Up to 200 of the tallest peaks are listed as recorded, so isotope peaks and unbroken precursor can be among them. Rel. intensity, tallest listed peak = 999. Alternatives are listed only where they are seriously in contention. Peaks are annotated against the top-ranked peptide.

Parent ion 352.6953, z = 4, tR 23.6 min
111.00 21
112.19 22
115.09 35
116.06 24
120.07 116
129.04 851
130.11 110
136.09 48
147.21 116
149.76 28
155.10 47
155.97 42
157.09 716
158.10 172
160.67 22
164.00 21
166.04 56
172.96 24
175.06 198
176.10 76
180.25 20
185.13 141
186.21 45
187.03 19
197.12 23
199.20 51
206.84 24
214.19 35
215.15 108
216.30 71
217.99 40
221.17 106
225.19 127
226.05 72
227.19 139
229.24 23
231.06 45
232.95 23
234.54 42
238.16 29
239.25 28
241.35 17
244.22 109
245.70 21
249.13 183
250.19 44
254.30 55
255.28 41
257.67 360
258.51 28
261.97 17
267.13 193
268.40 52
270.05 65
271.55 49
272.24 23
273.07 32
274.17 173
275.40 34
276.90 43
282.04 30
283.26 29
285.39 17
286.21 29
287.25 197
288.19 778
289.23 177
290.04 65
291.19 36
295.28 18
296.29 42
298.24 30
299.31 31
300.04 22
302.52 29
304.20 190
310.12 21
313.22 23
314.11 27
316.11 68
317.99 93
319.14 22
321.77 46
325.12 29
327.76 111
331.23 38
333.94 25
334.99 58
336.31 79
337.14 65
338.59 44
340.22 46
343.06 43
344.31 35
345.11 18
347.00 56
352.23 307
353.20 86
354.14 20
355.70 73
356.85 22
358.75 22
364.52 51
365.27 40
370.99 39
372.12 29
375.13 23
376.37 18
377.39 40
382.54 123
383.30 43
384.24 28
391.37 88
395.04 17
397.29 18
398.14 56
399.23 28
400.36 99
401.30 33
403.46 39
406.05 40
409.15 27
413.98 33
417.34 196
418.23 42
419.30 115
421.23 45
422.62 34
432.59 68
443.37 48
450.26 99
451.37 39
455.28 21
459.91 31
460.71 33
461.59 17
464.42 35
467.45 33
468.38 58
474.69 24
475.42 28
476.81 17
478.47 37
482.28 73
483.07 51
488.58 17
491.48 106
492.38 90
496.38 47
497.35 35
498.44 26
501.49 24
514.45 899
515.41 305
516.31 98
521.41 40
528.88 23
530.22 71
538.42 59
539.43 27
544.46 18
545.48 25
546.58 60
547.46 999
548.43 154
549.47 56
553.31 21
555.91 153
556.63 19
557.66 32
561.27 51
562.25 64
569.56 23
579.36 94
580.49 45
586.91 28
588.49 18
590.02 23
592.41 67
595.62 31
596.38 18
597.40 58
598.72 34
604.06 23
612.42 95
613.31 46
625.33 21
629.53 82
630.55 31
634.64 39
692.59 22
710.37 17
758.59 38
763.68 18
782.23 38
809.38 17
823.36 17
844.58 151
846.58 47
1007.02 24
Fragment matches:
157.09: a2 or y1-H2O
175.06: y1
185.13: b2
257.67: y4²⁺
288.19: y2
298.24: b3
417.34: y3
418.23: y3 13C
491.48: y8²⁺
514.45: y4
515.41: y4 13C
555.91: y9²⁺
612.42: y10²⁺ or y5-NH3
629.53: y5
630.55: y5 13C
844.58: y7
Proposed peptides: {"IALEHSKDPEIR": "99%"}
PTMs: none
Elemental formula: C61H102N18O20
Mass error: +0.2 ppm
Matched intensity: 28%
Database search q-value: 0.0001

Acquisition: Sample organism: Methylorubrum extorquens PA1. Conditions of this sample: strain: PA1; material: bacterial cells. Protein cleavage by trypsin. Which instrument and fragmentation? Orbitrap Fusion and HCD. Fragment tolerance: 0.5 m/z.